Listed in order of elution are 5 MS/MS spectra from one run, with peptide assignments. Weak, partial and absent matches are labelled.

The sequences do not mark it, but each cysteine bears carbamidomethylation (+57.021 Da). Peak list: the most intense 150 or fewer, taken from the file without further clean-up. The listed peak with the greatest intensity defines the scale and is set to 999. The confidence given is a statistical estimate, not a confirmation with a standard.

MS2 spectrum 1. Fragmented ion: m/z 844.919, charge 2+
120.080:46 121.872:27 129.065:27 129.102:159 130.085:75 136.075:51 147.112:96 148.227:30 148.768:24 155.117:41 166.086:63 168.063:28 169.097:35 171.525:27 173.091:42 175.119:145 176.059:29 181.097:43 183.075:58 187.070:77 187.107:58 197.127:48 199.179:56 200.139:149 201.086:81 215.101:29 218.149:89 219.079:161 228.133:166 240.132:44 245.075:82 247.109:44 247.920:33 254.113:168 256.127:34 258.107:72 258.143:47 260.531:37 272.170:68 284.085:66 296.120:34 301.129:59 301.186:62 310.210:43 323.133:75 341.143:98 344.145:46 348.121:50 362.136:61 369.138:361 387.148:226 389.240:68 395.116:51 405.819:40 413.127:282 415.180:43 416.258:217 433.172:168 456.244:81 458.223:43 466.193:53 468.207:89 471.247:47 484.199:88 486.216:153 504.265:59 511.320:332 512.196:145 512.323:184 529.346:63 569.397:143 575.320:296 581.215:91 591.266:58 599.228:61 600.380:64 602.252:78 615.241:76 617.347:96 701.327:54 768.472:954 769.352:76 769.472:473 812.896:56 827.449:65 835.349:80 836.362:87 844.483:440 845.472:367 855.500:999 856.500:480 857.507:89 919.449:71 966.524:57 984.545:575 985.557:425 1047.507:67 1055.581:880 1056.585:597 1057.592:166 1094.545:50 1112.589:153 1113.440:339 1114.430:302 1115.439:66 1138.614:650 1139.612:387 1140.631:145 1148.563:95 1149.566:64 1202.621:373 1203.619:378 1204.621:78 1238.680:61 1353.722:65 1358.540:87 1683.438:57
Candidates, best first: not identified

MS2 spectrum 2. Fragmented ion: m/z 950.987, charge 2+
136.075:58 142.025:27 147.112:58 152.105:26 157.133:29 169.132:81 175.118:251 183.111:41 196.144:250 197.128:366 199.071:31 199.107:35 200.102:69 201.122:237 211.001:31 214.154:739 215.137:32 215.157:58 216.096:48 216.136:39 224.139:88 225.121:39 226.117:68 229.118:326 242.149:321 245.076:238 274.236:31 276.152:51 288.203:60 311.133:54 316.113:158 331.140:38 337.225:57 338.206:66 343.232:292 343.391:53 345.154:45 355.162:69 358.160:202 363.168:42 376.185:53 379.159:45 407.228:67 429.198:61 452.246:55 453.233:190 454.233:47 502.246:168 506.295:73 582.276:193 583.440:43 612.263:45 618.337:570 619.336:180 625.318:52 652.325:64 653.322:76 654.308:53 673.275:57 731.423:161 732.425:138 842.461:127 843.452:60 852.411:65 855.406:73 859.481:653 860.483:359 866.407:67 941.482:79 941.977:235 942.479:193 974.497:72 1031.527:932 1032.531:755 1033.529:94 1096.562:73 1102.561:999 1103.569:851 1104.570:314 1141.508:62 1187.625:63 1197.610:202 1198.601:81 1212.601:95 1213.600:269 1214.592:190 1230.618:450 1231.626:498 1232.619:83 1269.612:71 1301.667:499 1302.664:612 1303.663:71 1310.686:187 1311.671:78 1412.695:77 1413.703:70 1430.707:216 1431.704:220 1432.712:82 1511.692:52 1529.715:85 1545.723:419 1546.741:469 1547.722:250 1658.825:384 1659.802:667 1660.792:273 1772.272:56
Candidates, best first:
#1 QILDEAQAGDQIGCLLR isolated at M+1 - fairly high, 90%
Bond coverage: 13 of 16
Annotated peaks: y1+ (175.12) | int. AQ (200.10) | int. LD-CO (201.12) | a2+ (214.15) | a2+ M+1 (215.16) | b2-H2O+ (224.14) | b2-NH3+ (225.12) | int. LD (229.12) | b2+ (242.15) | int. DE (245.08) | y2+ (288.20) | int. DEA (316.11) | int. IGC (331.14) | b3-H2O+ (337.23) | b3-NH3+ (338.21) | int. LDE (358.16) | int. LDEA (429.20) | b4-H2O+ (452.25) | b4-NH3+ (453.23) | b4-NH3+ M+1 (454.23) | b5-NH3+ (582.28) | y5+ (618.34) | y5+ M+1 (619.34) | b6-H2O+ (652.33) | b6-NH3+ (653.32) | y6+ (731.42) | y6+ M+1 (732.43) | y7-NH3+ (842.46) | b8-NH3+ (852.41) | y7+ (859.48) | y7+ M+1 (860.48) | parent-H2O++ (941.48) | parent-NH3++ (941.98) | parent-NH3++ M+1 (942.48) | y8+ (974.50) | y9+ (1031.53) | y9+ M+1 (1032.53) | y9+ M+2 (1033.53) | y10+ (1102.56) | y10+ M+1 (1103.57) | y10+ M+2 (1104.57) | y11-H2O+ (1212.60) | y11-NH3+ (1213.60) | y11+ (1230.62) | y11+ M+1 (1231.63) | y11+ M+2 (1232.62) | y12+ (1301.67) | y12+ M+1 (1302.66) | y12+ M+2 (1303.66) | y13-H2O+ (1412.70) | y13-H2O+ M+1 (1413.70) | y13+ (1430.71) | y13+ M+1 (1431.70) | y13+ M+2 (1432.71) | y14+ (1545.72) | y15+ (1658.83)

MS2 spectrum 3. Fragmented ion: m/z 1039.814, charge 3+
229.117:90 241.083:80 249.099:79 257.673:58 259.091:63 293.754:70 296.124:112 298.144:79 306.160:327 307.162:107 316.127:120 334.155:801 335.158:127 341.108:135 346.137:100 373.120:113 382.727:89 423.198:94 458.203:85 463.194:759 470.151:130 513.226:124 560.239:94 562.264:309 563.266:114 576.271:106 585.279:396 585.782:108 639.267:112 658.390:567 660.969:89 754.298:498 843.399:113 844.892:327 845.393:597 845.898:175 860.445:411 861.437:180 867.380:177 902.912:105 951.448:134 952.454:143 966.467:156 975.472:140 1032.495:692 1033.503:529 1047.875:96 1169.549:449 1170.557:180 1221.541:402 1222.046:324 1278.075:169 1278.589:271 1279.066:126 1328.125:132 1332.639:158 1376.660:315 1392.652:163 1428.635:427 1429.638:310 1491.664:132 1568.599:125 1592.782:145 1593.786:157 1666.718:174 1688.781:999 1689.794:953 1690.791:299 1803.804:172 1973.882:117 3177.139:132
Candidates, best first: no peptide assigned

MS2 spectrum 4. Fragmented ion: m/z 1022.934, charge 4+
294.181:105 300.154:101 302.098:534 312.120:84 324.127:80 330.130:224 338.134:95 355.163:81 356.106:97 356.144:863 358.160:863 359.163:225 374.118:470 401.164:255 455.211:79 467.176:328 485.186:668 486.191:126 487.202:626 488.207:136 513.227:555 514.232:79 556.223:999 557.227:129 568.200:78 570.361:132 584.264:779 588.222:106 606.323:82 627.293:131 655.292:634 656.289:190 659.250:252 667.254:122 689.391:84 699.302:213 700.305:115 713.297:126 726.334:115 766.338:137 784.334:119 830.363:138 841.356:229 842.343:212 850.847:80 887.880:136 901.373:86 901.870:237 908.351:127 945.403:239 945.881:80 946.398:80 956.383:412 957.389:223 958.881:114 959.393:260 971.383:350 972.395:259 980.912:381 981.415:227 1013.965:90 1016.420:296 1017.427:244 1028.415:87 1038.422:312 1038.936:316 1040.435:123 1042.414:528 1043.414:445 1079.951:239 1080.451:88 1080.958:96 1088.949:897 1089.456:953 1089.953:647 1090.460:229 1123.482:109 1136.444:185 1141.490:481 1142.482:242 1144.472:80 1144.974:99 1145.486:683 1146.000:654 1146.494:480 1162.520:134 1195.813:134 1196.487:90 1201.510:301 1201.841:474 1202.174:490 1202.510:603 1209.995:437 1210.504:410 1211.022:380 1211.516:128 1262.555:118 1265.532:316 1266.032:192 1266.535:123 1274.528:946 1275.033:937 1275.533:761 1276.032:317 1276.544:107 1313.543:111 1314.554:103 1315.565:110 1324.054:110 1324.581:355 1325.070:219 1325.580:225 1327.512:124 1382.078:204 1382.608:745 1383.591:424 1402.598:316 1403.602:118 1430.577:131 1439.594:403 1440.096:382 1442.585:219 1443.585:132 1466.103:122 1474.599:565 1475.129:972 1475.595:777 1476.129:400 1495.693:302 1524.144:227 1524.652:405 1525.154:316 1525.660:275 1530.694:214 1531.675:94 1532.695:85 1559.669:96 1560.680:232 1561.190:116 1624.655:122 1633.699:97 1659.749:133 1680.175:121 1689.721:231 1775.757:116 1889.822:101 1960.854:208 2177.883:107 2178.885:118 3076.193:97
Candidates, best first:
#1 IDEEPEEEAVADDVEEITDADDEKKEESTEDAHDEL - high, 99%
Bond coverage: 23 of 35
Organism: Mytilus edulis
Annotated peaks: int. EAV (300.15) | int. ADD (302.10) | int. EEA-H2O (312.12) | int. DAH (324.13) | int. EEA (330.13) | int. EEP-H2O (338.13) | int. DEE-H2O (356.11) | int. EEP (356.14) | b3+ (358.16) | b3+ M+1 (359.16) | int. DEE (374.12) | int. VADD (401.16) | int. EEPE (485.19) | int. EEPE M+1 (486.19) | b4+ (487.20) | b4+ M+1 (488.21) | y4+ (513.23) | y4+ M+1 (514.23) | int. PEEEA (556.22) | int. PEEEA M+1 (557.23) | b5+ (584.26) | int. PEEEAV (655.29) | y6+ (699.30) | y6+ M+1 (700.31) | b6+ (713.30) | y14++ (830.36) | b7+ (842.34) | y15++ (887.88) | y16++ (945.40) | b8+ (971.38) | b8+ M+1 (972.40) | y17++ (980.91) | y17++ M+1 (981.42) | y9+ (1016.42) | y9+ M+1 (1017.43) | y18++ (1038.42) | b9+ (1042.41) | b9+ M+1 (1043.41) | y19-H2O++ (1079.95) | y19-H2O++ M+1 (1080.45) | y19-H2O++ M+2 (1080.96) | y19++ (1088.95) | y19++ M+1 (1089.46) | y19++ M+2 (1089.95) | y19++ M+3 (1090.46) | b10-H2O+ (1123.48) | b10+ (1141.49) | y20++ (1145.49) | y32+++ (1201.51) | y32+++ M+1 (1201.84) | y32+++ M+2 (1202.17) | y32+++ M+3 (1202.51) | y21++ (1210.00) | y21++ M+1 (1210.50) | y22-H2O++ (1265.53) | y22-H2O++ M+1 (1266.03) | y22-H2O++ M+2 (1266.54) | y22++ (1274.53) | y22++ M+1 (1275.03) | y22++ M+2 (1275.53) | y22++ M+3 (1276.03) | y23-NH3++ (1315.57) | y23++ (1324.05) | y12+ (1402.60) | y12+ M+1 (1403.60) | y25-NH3++ (1430.58) | b13+ (1442.59) | b13+ M+1 (1443.59) | y26-NH3++ (1466.10) | y26++ (1474.60) | y27++ (1524.14) | y27++ M+1 (1524.65) | y27++ M+2 (1525.15) | y27++ M+3 (1525.66) | y13+ (1530.69) | y28++ (1559.67) | y14+ (1659.75) | y30-NH3++ (1680.18) | y16+ (1889.82) | y17+ (1960.85)

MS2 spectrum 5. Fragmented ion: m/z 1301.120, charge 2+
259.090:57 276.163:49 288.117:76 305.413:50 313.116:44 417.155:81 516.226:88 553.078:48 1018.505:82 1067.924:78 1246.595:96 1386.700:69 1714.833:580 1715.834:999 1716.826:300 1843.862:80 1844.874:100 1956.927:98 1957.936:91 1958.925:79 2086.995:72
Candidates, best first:
#1 TGEEVELEPEEILDELIEEETR - fairly high, 90%
Bond coverage: 9 of 21
Organism: Mytilus edulis
Annotated peaks: int. EE (259.09) | y2+ (276.16) | b3+ (288.12) | b4+ (417.16) | b5+ (516.23) | y8+ (1018.51) | y10+ (1246.60) | y14+ (1714.83) | y14+ M+1 (1715.83) | y14+ M+2 (1716.83) | y15+ (1843.86) | y15+ M+1 (1844.87) | y16+ (1956.93) | y16+ M+1 (1957.94) | y16+ M+2 (1958.93)

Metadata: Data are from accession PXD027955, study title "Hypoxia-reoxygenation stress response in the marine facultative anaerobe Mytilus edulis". The biological material was derived from Mytilus edulis. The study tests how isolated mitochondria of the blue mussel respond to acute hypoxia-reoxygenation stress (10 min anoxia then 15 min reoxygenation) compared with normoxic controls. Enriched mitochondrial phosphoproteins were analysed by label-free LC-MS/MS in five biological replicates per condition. The sample: material: digestive gland mitochondria; extract: phosphoprotein enrichment; treatment: hypoxia-reoxygenation (10 min anoxia, 15 min reoxygenation). The protease here was trypsin. Mass spectrometer: Q Exactive.